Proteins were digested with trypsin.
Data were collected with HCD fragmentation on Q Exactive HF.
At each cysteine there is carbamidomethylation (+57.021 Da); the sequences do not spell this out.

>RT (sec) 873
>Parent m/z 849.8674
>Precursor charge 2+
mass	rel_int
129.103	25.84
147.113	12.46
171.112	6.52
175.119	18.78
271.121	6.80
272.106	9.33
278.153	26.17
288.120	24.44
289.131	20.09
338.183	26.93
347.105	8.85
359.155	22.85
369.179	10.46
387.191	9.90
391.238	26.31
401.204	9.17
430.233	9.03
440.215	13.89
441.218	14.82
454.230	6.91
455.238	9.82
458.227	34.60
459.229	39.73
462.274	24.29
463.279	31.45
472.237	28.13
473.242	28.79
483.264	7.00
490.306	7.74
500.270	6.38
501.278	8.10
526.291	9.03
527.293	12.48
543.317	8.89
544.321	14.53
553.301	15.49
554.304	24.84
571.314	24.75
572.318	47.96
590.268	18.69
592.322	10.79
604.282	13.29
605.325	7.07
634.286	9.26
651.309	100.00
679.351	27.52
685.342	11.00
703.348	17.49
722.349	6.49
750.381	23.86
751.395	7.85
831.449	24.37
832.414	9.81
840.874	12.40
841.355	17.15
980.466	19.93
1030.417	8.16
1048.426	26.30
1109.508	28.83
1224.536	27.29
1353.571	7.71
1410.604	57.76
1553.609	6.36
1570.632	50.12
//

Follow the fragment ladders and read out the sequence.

Precursor m/z 849.8674, charge 2+, neutral mass 1697.720 Da.

y series, C-terminal residue first, counted from water plus a proton (19.018):
y1 175.119: +156.101 = R
y2 338.183: +163.064 = Y
y? 651.309: +313.126 = unidentified residues
y? 750.381: +99.072 = V
y? 980.466: +230.085 = a gap that may be E + T (this step gives no order)
y? 1109.508: +129.042 = E
y? 1224.536: +115.028 = D
y? 1353.571: +129.035 = E
y? 1410.604: +57.033 = G
y? 1570.632: +160.028 = C(+57.02)
From: last y ion; to: whole peptide (MH+); difference: 128.10 = K

b ladder from the N-terminus, baseline proton = 1.007:
b2 289.131: +288.124 = a gap that may be C(+57.02) + K (this step gives no order)
b? 1048.426: +759.295 = unidentified residues

Combined: KCGEDE<230.085>V<313.126>YR. These steps give only the mass of each gap.

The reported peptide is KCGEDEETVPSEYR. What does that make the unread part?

- ET: calculated 230.090, observed 230.085
- PSE: calculated 313.127, observed 313.126
Calculated mass 1697.720 Da; observed 1697.720 Da.

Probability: 99%
Ions assigned: {"175.119": "y1", "271.121": "b2-H2O", "272.106": "b2-NH3", "289.131": "b2", "338.183": "y2", "347.105": "internal CGE", "634.286": "y5-NH3", "651.309": "y5", "750.381": "y6", "841.355": "prec-NH3^2+", "980.466": "y8", "1030.417": "b9-H2O", "1048.426": "b9", "1109.508": "y9", "1224.536": "y10", "1353.571": "y11", "1410.604": "y12", "1553.609": "y13-NH3", "1570.632": "y13"}